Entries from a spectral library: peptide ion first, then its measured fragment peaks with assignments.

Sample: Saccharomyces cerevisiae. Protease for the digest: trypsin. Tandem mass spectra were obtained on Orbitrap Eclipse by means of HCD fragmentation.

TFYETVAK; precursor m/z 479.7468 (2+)
158.096 2
173.091 1
173.128 2
175.119 2
176.106 5
177.102 4
181.636 3
187.108 2
197.092 1
200.139 3 y2-H2O
201.123 2 y2-NH3
203.117 3
214.118 4
215.139 1
218.149 10 y2
221.128 100 a2
242.113 1
249.123 11 b2
249.155 1
251.147 1
261.156 1
265.119 2 int. YE-CO
272.160 1 int. TVA
276.047 1
283.144 4 int. FY-CO
291.166 2
293.113 6 int. YE
311.136 1 int. FY
312.154 2 int. ETV-H2O
317.218 6 y3
330.165 1 int. ETV
350.140 1
362.202 1
375.234 2
376.150 8 int. YET-H2O
389.215 2
394.161 9 int. YET
401.202 2 int. ETVA
418.265 12 y4
419.223 4
419.276 1
429.722 1
465.232 1
471.294 3
472.287 13
475.218 7
488.321 2
493.228 3 int. YETV
502.299 4
529.298 3 y5-H2O
532.308 4
536.269 2
546.255 3
547.308 14 y5
564.268 2
587.316 4
601.362 2
602.345 1
633.353 7
663.317 1
674.351 1
692.359 3 y6-H2O
700.390 1
710.371 72 y6
711.231 1
716.398 2
746.438 5
756.420 1
787.433 6
838.442 1
857.440 8 y7
860.468 3
Confidence in the match: confident, 99%

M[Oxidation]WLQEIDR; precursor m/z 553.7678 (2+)
159.076 20
159.089 5 immonium W
173.128 6
175.118 18 y1
181.624 7
181.643 11
183.148 6
186.123 5
187.070 20
187.143 46
199.107 33
199.179 15
200.138 63
201.123 6
204.133 10
215.139 10
217.133 7
227.101 32
228.133 10
229.118 5
232.139 5
233.164 17
242.151 8
249.123 7
261.156 12
290.144 5 y2
302.098 8
306.126 28 a2
308.656 8
310.157 5
317.217 8
328.150 5
329.147 5
334.120 16 b2
371.119 13
386.196 6
387.187 7
389.130 10
403.216 16
404.217 24
405.215 5
418.219 19
437.242 9
439.733 13
443.177 9
447.208 12 b3
456.208 5
516.296 6
517.294 30
518.285 14
519.249 7
521.768 12 precursor-CH4SO²⁺
532.270 13 y4
544.762 15 precursor-H2O²⁺
565.290 6
590.245 7
598.316 9
603.327 38
604.329 52
616.305 22
617.337 11
634.339 9
643.307 15 y5-NH3
647.317 5
660.329 31 y5
664.354 36
666.348 6
673.427 9
716.409 8
717.412 14
718.403 6
719.396 5
732.365 5
762.354 7
763.430 25
773.413 47 y6
779.382 17
782.399 5
802.462 6
803.459 14
804.444 19
829.396 6
831.399 5
846.405 18
873.495 7
874.465 13
878.459 66
880.434 100
891.489 17
893.472 5
895.462 6
919.470 21
932.449 19
942.459 5 y7-NH3
959.486 11 y7
969.478 9
991.466 9
1009.471 47
1017.545 5
1045.511 7
Confidence in the match: confident, 99%